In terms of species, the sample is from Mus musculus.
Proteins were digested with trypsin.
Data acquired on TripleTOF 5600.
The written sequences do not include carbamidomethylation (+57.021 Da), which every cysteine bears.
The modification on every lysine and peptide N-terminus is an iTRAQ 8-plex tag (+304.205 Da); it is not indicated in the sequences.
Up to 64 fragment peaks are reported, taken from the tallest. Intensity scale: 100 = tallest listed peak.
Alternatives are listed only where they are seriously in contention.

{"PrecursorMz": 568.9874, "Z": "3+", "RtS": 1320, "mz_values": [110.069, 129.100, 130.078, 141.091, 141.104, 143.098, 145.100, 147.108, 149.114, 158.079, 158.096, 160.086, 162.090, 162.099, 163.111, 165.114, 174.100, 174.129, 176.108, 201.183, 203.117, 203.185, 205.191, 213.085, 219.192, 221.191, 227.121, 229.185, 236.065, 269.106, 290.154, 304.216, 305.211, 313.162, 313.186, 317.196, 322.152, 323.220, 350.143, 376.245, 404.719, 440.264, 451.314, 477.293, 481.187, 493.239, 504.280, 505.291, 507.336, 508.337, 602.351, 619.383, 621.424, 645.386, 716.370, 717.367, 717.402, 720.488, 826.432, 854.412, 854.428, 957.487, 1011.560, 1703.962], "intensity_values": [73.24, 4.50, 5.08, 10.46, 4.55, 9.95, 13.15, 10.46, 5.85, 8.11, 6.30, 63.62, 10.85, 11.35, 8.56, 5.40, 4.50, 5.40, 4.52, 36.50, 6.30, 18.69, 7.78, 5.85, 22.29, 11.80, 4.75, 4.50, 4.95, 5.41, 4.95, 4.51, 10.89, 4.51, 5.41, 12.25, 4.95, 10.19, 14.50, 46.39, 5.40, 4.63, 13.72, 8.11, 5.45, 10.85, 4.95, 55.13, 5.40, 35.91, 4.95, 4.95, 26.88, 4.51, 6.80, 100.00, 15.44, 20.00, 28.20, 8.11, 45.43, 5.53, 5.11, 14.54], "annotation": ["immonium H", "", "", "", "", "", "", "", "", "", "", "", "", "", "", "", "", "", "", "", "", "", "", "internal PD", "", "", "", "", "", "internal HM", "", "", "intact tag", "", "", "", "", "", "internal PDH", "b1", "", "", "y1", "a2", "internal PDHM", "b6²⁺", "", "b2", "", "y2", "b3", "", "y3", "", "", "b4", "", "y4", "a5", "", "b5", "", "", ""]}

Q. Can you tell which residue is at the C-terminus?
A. The residue is lysine (K).

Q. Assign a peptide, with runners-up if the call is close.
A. AEPDHMVLGK (prob. 99%)

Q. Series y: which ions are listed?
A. y1, y2, y3 and y4.

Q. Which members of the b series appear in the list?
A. b1, b2, b3, b4, b5 and b6.

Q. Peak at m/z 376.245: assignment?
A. The m/z 376.245 peak is b1, meaning the first residue (A), charge 1+.